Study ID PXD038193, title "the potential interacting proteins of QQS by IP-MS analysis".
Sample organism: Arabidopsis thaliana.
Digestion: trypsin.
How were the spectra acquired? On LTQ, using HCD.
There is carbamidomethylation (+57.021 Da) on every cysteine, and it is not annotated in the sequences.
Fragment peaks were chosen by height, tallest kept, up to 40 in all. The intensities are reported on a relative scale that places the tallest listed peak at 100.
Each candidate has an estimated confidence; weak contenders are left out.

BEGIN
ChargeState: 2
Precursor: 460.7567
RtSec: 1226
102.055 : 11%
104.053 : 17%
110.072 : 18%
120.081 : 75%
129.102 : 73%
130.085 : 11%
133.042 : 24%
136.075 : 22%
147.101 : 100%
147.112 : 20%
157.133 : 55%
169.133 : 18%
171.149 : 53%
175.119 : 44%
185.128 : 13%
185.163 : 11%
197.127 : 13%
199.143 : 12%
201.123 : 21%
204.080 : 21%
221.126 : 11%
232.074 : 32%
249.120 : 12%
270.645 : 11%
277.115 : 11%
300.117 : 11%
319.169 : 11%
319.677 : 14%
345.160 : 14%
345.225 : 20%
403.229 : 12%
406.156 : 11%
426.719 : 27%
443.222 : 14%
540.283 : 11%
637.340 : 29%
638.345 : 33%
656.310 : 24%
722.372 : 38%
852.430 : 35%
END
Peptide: VVFEEVAK (highly likely)
Modifications: none
Molecular formula: C43H69N9O13
Precursor error: -2.9 ppm
Residues the ladder does not order: F3-A7
Identified fragments: 102.06 = imm(E), 120.08 = imm(F), 129.10 = y(1)-H2O, 130.09 = y(1)-NH3, 147.11 = y(1), 171.15 = a(2), 199.14 = b(2), 201.12 = y(2)-NH3, 722.37 = y(6)